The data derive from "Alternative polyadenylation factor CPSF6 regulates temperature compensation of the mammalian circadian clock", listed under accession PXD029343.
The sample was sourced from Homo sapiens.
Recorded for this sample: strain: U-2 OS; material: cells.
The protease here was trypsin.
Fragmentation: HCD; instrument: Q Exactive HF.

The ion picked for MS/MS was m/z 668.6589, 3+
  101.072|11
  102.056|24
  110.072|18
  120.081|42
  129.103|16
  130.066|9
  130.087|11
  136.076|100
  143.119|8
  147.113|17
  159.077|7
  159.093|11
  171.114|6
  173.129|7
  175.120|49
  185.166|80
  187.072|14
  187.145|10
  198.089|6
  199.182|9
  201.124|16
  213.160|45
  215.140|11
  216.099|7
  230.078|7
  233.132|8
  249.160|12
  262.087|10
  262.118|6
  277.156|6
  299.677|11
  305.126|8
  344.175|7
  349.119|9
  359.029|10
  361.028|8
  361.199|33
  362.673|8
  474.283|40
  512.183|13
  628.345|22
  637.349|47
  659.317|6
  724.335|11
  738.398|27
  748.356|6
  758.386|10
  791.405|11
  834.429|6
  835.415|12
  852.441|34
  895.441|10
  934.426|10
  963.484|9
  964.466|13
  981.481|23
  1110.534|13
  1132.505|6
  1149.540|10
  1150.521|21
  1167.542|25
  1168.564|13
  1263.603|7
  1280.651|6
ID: VLYSNM(+15.99)LGEENTYLWR
ID confidence: 99%
Also possible: none
Modified residues: oxidation on M6 | Formula: C90H134N22O28S | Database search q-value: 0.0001 | Order taken from the database: V1-L2, Y3-M6
Fragment assignments: imm(E) 102.056, imm(Y) 136.076, internal LG-CO 143.119, internal GE-CO 159.077, imm(W) 159.093, internal LG 171.114, y(1) 175.120, a(2) 185.166, internal GE 187.072, internal NT-H2O 198.089, b(2) 213.160, internal NT 216.099, internal LY-CO 249.160, internal NM(+15.99) 262.087, internal LY 277.156, y(2)-NH3 344.175, internal SNM(+15.99) 349.119, y(2) 361.199, y(3) 474.283, internal YSNM(+15.99) 512.183, y(4) 637.349, b(6) 724.335, y(5) 738.398, y(6)-H2O 834.429, y(6)-NH3 835.415, y(6) 852.441, y(7)-H2O 963.484, y(7)-NH3 964.466, y(7) 981.481, y(8) 1110.534, y(9)-H2O 1149.540, y(9)-NH3 1150.521, y(9) 1167.542, y(10)-NH3 1263.603